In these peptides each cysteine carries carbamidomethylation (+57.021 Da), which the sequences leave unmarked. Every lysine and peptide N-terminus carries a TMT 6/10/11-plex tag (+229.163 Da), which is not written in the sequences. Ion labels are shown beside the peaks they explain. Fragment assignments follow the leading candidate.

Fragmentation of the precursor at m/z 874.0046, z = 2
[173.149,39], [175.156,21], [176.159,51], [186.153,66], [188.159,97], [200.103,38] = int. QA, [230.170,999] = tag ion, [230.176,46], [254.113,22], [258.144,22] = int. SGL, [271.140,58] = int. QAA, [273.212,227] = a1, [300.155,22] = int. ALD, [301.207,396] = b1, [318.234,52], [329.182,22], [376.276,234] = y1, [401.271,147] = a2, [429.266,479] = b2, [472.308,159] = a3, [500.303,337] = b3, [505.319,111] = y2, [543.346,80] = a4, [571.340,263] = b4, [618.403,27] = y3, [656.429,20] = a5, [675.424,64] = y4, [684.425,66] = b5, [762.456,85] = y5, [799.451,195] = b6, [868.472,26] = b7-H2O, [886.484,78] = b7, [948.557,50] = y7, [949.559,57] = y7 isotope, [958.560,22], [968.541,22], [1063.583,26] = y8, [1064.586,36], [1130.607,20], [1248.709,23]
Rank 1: AQAALDSVSGLEK [secure]
Monoisotopic mass: 1745.9929 Da
Mass error: +1.0 ppm

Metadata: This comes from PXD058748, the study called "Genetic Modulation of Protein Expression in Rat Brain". Sample: Rattus norvegicus. Conditions of this sample: material: whole brain. enzyme=trypsin. Spectra from Orbitrap Fusion, fragmentation method HCD.